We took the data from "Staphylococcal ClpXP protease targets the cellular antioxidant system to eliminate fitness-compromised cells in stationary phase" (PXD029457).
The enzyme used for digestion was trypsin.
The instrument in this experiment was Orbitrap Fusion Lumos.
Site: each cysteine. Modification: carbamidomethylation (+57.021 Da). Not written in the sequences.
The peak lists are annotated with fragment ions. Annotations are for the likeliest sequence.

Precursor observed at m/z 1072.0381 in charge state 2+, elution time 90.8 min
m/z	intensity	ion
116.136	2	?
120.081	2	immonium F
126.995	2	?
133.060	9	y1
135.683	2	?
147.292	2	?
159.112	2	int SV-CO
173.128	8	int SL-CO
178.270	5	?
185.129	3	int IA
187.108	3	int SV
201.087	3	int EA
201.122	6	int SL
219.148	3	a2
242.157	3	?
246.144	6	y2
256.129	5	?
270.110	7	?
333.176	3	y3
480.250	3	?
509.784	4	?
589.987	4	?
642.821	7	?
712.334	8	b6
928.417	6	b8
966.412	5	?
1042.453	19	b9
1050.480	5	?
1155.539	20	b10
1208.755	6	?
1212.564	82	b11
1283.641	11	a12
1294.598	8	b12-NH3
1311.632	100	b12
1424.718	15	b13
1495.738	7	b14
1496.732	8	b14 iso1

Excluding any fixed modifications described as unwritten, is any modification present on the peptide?
None to report.

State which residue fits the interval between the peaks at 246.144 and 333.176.
The match is serine (S): gap 87.032, residue mass 87.032.

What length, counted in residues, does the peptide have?
Length: 20 residues.

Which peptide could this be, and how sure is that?
FVEAQHSENLGVIAESVSLN [0.99]

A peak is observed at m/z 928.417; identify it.
The peak at m/z 928.417 is b8: the first 8 residues (FVEAQHSE), charge 1+.

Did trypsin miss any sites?
No site was missed.

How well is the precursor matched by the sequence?
Since the calculated m/z is 1072.0369, the error works out to +1.1 ppm.